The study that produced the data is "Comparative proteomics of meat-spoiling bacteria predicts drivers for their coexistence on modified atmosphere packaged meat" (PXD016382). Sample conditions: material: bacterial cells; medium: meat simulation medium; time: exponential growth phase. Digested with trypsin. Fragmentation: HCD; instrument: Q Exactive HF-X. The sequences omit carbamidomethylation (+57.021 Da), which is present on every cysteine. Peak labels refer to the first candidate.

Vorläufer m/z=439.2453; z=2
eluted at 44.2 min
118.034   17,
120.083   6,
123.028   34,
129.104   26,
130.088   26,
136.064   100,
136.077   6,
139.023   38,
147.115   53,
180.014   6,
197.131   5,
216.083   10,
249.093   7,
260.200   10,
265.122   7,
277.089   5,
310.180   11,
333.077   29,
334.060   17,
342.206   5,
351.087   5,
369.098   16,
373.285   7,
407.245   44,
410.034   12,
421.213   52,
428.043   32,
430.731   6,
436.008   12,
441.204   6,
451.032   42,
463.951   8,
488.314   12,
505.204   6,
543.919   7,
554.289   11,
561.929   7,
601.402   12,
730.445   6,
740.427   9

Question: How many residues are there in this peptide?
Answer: 7 residues.

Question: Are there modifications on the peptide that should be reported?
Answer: Yes. Present: oxidation on M1.

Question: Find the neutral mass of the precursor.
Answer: 876.476 Da, found by subtracting 1.00728 from the m/z and multiplying the difference by 2.

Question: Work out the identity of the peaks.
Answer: 147.115 [y1], 407.245 [precursor-64^2], 130.088 [y1-17], 129.104 [y1-18], 488.314 [y4], 601.402 [y5], 554.289 [b5-64], 260.200 [y2], 249.093 [a2], 373.285 [y3], 430.731 [precursor-17^2], 730.445 [y6], 505.204 [b4], 441.204 [b4-64], 342.206 [int(LDL)], 277.089 [b2]

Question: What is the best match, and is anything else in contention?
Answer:
- M[Oxidation]ELDLIK (confidence 99%)

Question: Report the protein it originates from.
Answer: Diaminopimelate epimerase (dapF, A0A2R8A198, Carnobacterium divergens), residues 1 to 7.

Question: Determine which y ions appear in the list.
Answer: y1, y2, y3, y4, y5 and y6.